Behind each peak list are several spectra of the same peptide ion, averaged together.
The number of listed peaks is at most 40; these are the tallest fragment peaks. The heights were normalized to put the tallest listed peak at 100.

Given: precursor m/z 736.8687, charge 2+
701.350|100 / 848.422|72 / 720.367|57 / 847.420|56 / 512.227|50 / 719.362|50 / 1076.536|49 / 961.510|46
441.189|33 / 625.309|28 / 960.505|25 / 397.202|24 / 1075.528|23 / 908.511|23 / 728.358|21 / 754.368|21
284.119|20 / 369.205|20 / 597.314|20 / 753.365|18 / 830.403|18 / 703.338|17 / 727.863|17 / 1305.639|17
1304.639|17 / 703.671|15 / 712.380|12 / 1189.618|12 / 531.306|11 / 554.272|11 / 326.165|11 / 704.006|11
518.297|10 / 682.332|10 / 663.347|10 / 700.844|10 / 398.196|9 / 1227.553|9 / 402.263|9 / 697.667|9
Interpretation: APDLDIQ[Deamidated]GMEGVVK [0.99]
Mods: deamidation on Q7 | Cleavages seen: 10 of 13 | Organism: Zea mays | Order not fixed by the main ion series: G8-M9, G11-V12, V13-K14
What each peak is:
701.350 → y13^2
848.422 → y8
512.227 → b5
719.362 → y7
1076.536 → y10
961.510 → y9
625.309 → b6
397.202 → b4
728.358 → parent-17^2
754.368 → b7
284.119 → b3
597.314 → a6
830.403 → y8-18
727.863 → parent-18^2
1305.639 → y12 iso1
1304.639 → y12
1189.618 → y11
531.306 → y5
554.272 → int(PDLDI)
326.165 → int(PDL)
1227.553 → b12
402.263 → y4

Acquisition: The sample was taken from Zea mays. Fragmentation: CID.